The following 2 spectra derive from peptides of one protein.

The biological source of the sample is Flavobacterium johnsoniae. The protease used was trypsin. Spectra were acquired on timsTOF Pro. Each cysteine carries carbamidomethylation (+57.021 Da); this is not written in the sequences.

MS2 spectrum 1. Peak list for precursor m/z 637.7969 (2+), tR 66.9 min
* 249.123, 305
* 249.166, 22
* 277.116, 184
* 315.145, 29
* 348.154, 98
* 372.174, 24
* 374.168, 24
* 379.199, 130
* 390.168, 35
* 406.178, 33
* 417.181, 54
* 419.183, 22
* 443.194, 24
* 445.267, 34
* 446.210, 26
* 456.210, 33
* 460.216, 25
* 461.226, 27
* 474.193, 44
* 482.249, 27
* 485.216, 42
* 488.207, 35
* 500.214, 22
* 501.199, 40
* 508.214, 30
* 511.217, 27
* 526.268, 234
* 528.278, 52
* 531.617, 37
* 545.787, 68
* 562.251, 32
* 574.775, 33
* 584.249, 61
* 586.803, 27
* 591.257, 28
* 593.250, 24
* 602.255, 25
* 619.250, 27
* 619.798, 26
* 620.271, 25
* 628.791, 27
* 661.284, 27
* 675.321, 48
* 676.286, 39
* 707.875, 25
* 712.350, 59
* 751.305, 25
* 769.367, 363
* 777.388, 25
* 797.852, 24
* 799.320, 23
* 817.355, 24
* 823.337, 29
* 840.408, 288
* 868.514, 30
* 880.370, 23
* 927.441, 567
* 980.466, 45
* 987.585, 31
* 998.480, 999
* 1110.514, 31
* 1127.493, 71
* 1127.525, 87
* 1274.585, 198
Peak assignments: 379.199 (y3 +MTK) | 526.268 (y4 +F) | 712.350 (y5 +W) | 769.367 (y6 +G) | 840.408 (y7 +A) | 927.441 (y8 +S) | 998.480 (y9 +A) | 1127.525 (y10 +E) | 277.116 (b2 +FE) | 348.154 (b3 +A) | 980.466 (y9-18) | 1110.514 (y10-17) | 417.181 (b4-18) | 488.207 (b5-18) | 249.123 (a2) | 628.791 (precursor-18^2) | 1274.585 (precursor) | 315.145 (int AGW)
Putative peptide: FEASAGWFMTK, probability 0.99

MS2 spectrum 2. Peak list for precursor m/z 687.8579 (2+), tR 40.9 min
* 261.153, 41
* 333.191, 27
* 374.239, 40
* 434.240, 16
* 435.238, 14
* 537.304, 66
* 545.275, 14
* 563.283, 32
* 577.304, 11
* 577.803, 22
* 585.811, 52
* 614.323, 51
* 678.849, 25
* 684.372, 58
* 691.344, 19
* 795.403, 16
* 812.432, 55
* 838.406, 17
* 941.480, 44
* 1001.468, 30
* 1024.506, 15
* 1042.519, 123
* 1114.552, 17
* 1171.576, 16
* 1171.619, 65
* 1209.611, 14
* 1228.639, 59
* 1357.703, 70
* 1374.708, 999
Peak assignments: 261.153 (y3 +GGK) | 374.239 (y4 +L) | 537.304 (y5 +Y) | 684.372 (y6 +F) | 812.432 (y7 +Q) | 941.480 (y8 +E) | 1042.519 (y9 +T) | 585.811 (y10^2 +K) | 614.323 (y11^2 +G) | 333.191 (b3 +FGK) | 434.240 (b4 +T) | 563.283 (b5 +E) | 691.344 (b6 +Q) | 838.406 (b7 +F) | 1001.468 (b8 +Y) | 1114.552 (b9 +L) | 1171.576 (b10 +G) | 795.403 (y7-17) | 1024.506 (y9-18) | 577.304 (y10-17^2) | 1209.611 (y11-18) | 545.275 (b5-18) | 678.849 (precursor-18^2) | 1374.708 (precursor)
Putative peptide: FGKTEQFYLGGK, probability 0.99

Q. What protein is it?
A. Porin (SAMN05444388_101124, A0A1M5FVJ1).

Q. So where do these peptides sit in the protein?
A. FGKTEQFYLGGK (394-405), FEASAGWFMTK (426-436).

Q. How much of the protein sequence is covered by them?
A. 23 of 483 residues covered (5%).